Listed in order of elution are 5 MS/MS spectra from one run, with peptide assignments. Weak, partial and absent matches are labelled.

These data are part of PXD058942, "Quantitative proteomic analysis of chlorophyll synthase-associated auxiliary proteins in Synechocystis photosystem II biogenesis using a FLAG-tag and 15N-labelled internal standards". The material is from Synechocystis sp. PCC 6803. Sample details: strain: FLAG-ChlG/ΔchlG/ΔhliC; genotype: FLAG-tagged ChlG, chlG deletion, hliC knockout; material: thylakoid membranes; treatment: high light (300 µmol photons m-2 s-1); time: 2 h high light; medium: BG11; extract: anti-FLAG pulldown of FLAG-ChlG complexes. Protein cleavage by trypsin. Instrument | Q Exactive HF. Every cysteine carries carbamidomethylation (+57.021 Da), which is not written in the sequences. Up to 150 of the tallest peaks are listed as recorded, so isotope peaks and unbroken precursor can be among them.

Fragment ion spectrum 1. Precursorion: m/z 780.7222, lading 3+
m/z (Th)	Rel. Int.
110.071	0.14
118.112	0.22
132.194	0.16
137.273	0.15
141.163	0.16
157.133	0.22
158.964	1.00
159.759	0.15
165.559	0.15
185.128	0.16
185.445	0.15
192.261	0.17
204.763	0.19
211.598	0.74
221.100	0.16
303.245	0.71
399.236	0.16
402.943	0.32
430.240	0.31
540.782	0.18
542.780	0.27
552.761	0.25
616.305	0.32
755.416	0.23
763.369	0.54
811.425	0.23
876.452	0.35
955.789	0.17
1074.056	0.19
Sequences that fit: {"ALGYM(+15.99)YDKPTVHALFADAPSR with an M+1 precursor": 0.90}
Mods: oxidation on M5
Formula: C106H159N27O31S
Calculated mass: 2338.1416 Da
Bonds covered: 7 of 20
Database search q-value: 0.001
Observed mass: 2339.145 Da (M+1 peak)
Assignments: H immonium = 110.07 | a2 = 157.13 | b2 = 185.13 | y4 = 430.24 | y10^2 = 542.78 | y6 = 616.31 | y14^2 = 755.42 | y7 = 763.37 | y8 = 876.45

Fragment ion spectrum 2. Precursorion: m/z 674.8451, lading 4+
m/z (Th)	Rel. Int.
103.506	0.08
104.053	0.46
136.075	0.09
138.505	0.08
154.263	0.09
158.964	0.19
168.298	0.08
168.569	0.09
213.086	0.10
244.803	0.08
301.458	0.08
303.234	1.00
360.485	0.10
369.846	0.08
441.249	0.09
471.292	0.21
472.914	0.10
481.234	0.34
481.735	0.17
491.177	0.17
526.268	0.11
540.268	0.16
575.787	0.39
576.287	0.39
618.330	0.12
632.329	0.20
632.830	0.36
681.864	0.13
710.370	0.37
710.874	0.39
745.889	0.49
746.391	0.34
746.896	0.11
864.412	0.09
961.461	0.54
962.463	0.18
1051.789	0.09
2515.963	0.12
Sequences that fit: {"TLVAYHEAGHALVGALMPDYDPVQK with an M+1 precursor": 0.90}
Mods: none
Formula: C122H187N31O36S
Calculated mass: 2694.3476 Da
Bonds covered: 9 of 24
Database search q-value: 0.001
Observed mass: 2695.351 Da (M+1 peak)
Assignments: M immonium = 104.05 | Y immonium = 136.08 | int. PD = 213.09 | y4 = 471.29 | y8^2 = 481.23 | y8^2 iso1 = 481.74 | int. PDYD = 491.18 | b10^2 = 540.27 | b11^2 = 575.79 | b11^2 iso1 = 576.29 | b12^2 = 632.33 | b12^2 iso1 = 632.83 | b13^2 = 681.86 | b14^2 = 710.37 | b14^2 iso1 = 710.87 | b15^2 = 745.89 | b15^2 iso1 = 746.39 | b15^2 iso2 = 746.90 | y7 = 864.41 | y8 = 961.46 | y8 iso1 = 962.46

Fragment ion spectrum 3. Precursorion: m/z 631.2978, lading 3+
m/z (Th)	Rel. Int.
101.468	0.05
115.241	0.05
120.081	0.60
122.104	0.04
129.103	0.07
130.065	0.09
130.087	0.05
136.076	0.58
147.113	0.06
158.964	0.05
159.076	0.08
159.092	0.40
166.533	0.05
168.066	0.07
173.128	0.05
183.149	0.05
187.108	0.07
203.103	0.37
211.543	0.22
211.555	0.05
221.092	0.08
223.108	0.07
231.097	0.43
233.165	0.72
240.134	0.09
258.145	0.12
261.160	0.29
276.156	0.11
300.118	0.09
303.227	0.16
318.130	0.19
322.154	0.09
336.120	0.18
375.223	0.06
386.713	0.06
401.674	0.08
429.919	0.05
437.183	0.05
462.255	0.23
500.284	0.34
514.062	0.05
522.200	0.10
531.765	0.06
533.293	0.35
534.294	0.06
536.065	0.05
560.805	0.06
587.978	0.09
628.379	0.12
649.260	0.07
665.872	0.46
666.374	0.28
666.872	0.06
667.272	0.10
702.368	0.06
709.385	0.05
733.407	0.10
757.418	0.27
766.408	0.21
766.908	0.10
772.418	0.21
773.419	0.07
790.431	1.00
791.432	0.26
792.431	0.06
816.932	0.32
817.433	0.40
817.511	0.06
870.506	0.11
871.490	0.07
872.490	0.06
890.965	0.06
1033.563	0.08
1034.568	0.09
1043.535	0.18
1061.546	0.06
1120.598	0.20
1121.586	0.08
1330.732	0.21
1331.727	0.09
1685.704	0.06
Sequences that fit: {"TESYWYGDVGTVASVEK with an M+1 precursor": 0.99}
Mods: none
Formula: C85H123N19O30
Calculated mass: 1889.8683 Da
Bonds covered: 11 of 16
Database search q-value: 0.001
Observed mass: 1890.872 Da (M+1 peak)
Assignments: y1-H2O = 129.10 | y1-NH3 = 130.09 | Y immonium = 136.08 | y1 = 147.11 | int. GT = 159.08 | W immonium = 159.09 | int. SV = 187.11 | a2 = 203.10 | int. YG = 221.09 | b2 = 231.10 | y2-H2O = 258.15 | y2 = 276.16 | b3-H2O = 300.12 | b3 = 318.13 | int. YGD = 336.12 | y3 = 375.22 | y8-H2O^2 = 386.71 | int. SYW = 437.18 | y4 = 462.26 | int. WYGD = 522.20 | y5 = 533.29 | y5 iso1 = 534.29 | b5-H2O = 649.26 | b5 = 667.27 | y7 = 733.41 | y8-H2O = 772.42 | y8-H2O iso1 = 773.42 | y8 = 790.43 | y8 iso1 = 791.43 | y8 iso2 = 792.43 | y9-H2O = 871.49 | y9-H2O iso1 = 872.49 | y11-H2O = 1043.54 | y11 = 1061.55

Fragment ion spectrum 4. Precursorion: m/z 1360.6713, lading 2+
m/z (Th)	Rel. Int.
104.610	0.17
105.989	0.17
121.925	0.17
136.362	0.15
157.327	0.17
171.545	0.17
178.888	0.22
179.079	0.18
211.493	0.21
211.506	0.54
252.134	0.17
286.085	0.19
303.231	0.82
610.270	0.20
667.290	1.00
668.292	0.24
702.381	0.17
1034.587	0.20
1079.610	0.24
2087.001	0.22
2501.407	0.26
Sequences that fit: {"EALQFLLAQQYLNM(+15.99)GTTIGSSDSSK with an M+2 precursor": 0.60}
Observed mass: 2719.328 Da (M+2 peak)
Assignments: y6 = 610.27 | y7 = 667.29 | y7 iso1 = 668.29 | b6 = 702.38

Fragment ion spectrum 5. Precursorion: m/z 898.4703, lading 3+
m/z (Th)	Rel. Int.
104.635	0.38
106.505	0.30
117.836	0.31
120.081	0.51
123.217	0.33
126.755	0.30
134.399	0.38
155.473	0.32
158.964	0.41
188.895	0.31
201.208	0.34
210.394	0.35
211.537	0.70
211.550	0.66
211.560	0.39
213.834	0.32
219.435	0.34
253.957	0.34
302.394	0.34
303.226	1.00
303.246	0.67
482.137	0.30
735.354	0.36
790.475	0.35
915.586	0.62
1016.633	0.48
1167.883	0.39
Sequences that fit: {"ALAGQEAWSPM(+15.99)EEFLTGTTAILVLK with an M+1 precursor": 0.60}
Observed mass: 2692.389 Da (M+1 peak)
Assignments: F immonium = 120.08 | y9 = 915.59 | y10 = 1016.63